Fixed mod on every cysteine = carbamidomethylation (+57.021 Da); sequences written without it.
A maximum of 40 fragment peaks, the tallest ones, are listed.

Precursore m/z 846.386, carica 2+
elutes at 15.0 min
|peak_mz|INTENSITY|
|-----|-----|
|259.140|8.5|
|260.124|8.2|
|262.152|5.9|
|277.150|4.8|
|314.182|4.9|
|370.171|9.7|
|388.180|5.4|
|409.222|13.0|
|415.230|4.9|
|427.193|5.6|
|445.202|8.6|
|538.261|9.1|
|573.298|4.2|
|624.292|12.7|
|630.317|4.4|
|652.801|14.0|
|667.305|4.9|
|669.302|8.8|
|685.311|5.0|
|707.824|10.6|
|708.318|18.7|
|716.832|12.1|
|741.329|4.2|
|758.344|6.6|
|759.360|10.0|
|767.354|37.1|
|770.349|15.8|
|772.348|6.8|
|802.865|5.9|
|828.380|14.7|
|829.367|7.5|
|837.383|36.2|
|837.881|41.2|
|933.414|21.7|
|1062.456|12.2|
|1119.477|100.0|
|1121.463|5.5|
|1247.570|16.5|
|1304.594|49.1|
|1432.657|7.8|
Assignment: SATQGKGEYTMEFSR
Posterior probability: 99%
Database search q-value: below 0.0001
Fragment matches:
  260.124 b3
  262.152 y2
  314.182 internal QGK
  370.171 b4-H2O
  388.180 b4
  409.222 y3
  415.230 internal TQGK
  427.193 b5-H2O
  445.202 b5
  538.261 y4
  573.298 b6
  624.292 y10 2+
  630.317 b7
  652.801 y11 2+
  669.302 y5
  707.824 y12-H2O 2+
  708.318 y12-NH3 2+
  716.832 y12 2+
  758.344 y13-H2O 2+
  759.360 b8
  767.354 y13 2+
  770.349 y6
  802.865 y14 2+
  837.383 prec-H2O 2+
  837.881 prec-NH3 2+
  933.414 y7
  1062.456 y8
  1119.477 y9
  1247.570 y10
  1304.594 y11
  1432.657 y12

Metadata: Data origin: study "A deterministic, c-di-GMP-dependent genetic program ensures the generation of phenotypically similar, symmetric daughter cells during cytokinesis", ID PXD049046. The sample analysed here came from Myxococcus xanthus. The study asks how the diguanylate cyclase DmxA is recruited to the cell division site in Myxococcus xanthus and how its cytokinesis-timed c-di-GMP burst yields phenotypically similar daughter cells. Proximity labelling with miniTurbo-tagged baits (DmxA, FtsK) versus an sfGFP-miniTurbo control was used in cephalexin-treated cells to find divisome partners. Experimental condition: material: cells; treatment: biotin 100 µM and cephalexin 35 µg/ml; time: 4 h; medium: 1% CTT liquid medium; extract: streptavidin enrichment of biotinylated proteins, on-bead tryptic digest. Protein cleavage by trypsin. Mass spectrometer: Orbitrap Exploris 480. Fragmentation method: HCD.